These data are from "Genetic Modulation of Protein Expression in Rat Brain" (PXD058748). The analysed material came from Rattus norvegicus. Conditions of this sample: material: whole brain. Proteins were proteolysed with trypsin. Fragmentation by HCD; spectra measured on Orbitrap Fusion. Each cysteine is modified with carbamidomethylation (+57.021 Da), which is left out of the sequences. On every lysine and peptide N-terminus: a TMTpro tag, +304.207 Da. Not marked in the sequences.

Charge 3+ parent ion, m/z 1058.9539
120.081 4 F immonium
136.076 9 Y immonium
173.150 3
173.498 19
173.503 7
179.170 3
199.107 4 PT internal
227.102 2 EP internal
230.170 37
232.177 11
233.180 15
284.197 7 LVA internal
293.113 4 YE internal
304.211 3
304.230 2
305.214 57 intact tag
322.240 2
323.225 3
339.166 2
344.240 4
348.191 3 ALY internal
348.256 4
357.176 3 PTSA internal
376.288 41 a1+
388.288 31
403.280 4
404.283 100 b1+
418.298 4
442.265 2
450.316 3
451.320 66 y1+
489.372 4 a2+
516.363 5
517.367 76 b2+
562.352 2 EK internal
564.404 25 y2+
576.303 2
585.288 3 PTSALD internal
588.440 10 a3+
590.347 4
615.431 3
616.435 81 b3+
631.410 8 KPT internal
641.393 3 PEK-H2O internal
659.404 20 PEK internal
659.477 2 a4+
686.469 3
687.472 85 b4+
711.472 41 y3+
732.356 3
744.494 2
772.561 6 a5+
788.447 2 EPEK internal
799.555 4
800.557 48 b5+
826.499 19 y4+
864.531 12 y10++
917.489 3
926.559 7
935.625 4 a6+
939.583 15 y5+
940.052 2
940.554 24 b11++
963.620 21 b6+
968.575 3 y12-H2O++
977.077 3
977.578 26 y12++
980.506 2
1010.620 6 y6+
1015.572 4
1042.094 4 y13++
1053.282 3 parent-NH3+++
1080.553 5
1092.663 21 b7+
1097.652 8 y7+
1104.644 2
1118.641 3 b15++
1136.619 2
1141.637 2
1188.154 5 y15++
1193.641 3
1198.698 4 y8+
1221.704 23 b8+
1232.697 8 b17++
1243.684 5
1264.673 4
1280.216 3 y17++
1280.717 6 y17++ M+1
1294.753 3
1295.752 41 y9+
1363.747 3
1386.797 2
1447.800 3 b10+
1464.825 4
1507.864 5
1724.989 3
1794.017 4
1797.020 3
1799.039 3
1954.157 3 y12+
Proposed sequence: VLVALYEEPEKPTSALDFLK (near certain, 99%)
PTMs: only the fixed ones | Elemental formula: C130[13C]21H243N25[15N]6O41 | Intensity explained: 79% | Cleavages seen: 18 of 19 | Protein: RCG31143 (Mycbp, A6IS38) | Residues: 30-49 | Protein's organism: Rattus norvegicus